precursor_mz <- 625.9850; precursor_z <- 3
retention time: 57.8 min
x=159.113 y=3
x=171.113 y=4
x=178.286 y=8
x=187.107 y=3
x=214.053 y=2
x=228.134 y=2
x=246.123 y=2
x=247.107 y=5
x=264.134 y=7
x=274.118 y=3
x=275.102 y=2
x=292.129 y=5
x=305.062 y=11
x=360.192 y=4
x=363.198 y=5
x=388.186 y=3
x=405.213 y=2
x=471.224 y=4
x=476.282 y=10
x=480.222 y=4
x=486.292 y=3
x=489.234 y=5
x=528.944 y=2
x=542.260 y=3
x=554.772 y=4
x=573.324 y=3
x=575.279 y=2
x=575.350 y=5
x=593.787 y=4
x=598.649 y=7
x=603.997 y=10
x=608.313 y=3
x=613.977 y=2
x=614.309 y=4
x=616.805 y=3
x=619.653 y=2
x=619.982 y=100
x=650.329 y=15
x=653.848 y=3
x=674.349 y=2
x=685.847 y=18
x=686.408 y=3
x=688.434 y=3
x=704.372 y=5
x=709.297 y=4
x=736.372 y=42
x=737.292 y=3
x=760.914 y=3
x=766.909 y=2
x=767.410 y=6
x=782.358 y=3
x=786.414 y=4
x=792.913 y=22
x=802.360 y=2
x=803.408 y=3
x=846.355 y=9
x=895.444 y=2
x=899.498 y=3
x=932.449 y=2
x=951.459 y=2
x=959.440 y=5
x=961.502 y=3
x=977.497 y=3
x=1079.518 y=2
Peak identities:
709.297	y5
846.355	y6 +H
959.440	y7 +I
480.222	y7++
593.787	y9++ +NI
650.329	y10++ +L
685.847	y11++ +A
736.372	y12++ +T
792.913	y13++ +I
528.944	y13+++
292.129	b2 +QY
405.213	b3 +I
782.358	y6-CH4SO
895.444	y7-CH4SO
653.848	y11-CH4SO++
704.372	y12-CH4SO++
760.914	y13-CH4SO++
274.118	b2-H2O
275.102	b2-NH3
388.186	b3-NH3
489.234	b4-NH3
786.414	b7-H2O
899.498	b8-H2O
264.134	a2
619.982	parent-H2O+++
228.134	internal LN
Best match: QYITALNIIHYM[Oxidation]HDK
How sure: confident, 99%
Modifications: oxidation on M12
Intensity explained: 65%
Backbone bonds with an ion: 8 of 14
Protein match: Formate acetyltransferase 1 (pflB, P09373)

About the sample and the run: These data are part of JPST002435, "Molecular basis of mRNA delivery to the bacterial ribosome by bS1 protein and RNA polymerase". Sample origin: Escherichia coli. The peptides come from proteins digested with trypsin. The mass spectrometer used for acquisition was Orbitrap Fusion Lumos.